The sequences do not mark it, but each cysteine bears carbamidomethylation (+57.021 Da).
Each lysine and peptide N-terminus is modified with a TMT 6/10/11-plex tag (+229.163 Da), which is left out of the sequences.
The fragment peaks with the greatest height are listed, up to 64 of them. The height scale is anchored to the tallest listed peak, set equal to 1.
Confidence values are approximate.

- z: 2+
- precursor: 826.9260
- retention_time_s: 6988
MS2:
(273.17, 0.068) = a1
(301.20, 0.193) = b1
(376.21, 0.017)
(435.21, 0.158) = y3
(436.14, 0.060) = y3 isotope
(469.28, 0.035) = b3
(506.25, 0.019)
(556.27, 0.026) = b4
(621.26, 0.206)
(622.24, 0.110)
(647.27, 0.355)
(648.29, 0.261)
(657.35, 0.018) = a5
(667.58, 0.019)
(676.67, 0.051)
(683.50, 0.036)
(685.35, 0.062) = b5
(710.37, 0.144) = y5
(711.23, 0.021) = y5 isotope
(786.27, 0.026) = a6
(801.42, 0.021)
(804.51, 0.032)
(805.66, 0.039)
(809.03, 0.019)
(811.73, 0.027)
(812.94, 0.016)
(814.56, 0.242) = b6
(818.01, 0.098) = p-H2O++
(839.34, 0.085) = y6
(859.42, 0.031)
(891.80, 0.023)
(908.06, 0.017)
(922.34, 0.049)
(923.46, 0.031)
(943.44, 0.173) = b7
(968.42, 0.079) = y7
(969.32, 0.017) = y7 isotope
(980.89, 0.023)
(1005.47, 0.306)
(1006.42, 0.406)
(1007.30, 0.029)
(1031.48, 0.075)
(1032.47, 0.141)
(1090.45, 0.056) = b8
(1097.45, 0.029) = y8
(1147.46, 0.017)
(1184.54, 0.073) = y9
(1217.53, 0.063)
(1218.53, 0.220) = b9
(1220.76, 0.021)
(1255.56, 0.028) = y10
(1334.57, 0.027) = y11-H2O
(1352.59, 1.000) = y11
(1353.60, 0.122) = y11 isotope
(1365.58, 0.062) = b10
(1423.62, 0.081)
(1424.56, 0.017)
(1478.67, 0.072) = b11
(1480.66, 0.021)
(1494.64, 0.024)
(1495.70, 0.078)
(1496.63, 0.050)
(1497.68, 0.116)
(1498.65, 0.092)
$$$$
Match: APASEEEFQFLR
Confidence in the match: secure
Mods: only the fixed ones | Calculated mass: 1651.8409 Da | Precursor error: -2.1 ppm | Bond coverage: 11 of 11 | Protein match: Protein PML (PML, P29590) | Organism: Homo sapiens | Neutral mass: 1651.837 Da | Order not fixed by the main ion series: none

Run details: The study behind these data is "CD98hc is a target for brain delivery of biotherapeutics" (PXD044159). The specimen is from Homo sapiens. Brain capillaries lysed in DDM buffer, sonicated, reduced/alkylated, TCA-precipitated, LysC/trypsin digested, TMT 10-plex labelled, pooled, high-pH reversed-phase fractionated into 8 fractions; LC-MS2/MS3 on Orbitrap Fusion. Proteolysis: trypsin. The instrument was Orbitrap Fusion, and the fragmentation method was CID. MS2 resolution: low (0.5 m/z tolerance).